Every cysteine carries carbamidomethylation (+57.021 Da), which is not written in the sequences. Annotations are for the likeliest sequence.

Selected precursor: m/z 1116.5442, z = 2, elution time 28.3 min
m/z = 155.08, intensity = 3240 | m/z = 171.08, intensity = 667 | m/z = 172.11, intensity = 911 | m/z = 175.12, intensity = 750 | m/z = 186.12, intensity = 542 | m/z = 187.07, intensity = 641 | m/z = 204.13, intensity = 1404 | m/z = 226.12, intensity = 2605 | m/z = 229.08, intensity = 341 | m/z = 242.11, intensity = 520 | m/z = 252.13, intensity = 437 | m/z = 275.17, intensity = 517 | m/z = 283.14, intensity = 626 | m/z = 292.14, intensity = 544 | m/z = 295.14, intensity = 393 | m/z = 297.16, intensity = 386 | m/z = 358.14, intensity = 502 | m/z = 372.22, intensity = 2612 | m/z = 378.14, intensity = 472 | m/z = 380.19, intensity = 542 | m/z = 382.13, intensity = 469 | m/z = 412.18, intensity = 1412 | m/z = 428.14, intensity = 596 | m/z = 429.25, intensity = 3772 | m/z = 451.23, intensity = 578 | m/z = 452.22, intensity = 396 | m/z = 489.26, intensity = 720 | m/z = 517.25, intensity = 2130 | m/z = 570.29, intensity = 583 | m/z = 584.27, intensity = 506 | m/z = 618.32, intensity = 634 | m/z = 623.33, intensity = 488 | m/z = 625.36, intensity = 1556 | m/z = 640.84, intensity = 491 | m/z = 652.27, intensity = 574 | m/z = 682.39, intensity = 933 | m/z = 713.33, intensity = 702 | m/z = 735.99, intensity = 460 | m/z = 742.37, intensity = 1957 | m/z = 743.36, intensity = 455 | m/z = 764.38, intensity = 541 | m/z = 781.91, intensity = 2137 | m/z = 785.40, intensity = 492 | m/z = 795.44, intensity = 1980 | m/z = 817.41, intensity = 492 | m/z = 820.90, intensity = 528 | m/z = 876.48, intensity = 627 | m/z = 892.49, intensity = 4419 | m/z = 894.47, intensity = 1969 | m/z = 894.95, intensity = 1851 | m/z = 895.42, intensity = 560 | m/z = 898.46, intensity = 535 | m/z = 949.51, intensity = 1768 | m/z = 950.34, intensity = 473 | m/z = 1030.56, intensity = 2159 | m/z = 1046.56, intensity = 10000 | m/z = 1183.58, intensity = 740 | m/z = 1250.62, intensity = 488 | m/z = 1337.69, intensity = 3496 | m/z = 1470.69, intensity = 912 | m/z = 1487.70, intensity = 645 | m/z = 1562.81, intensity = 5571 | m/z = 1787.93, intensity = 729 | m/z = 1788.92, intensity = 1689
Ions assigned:
204.13	y2 +GK
275.17	y3 +A
372.22	y4 +P
429.25	y5 +G
625.36	y7 +PV
682.39	y8 +G
795.44	y9 +P(ox)
892.49	y10 +P
949.51	y11 +G
1046.56	y12 +P
1337.69	y15 +PGH
1562.81	y18 +PGA
781.91	y18^2
1787.93	y21 +PGA
894.47	y21^2
187.07	b2 +GE
358.14	b4 +NG
186.12	y2-18
428.14	b5-17
652.27	b8-18
155.08	int. PG
171.08	int. P(ox)G
226.12	int. PGA
242.11	int. GSP
252.13	int. PGP
283.14	int. GAPG
292.14	int. PGH
297.16	int. APGA
380.19	int. PGAPG
451.23	int. PGAPGA
517.25	int. PGAPGH
Interpretation: GENGSPGAPGAPGHPGPP(ox)GPVGPAGK, 0.90
Precursor error: +0.9 ppm; Matched intensity: 70%; Source protein: Collagen alpha-1(III) chain (COL3A1, P02461); Location: 1035-1060; Observed mass: 2231.074 Da

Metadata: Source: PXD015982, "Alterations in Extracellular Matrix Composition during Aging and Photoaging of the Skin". Organism of origin: Homo sapiens. Sample details: material: skin, hip; extract: insoluble ECM fraction (CNBr digest). Proteins were proteolysed with trypsin. Instrument: LTQ Orbitrap Velos; fragmentation: HCD.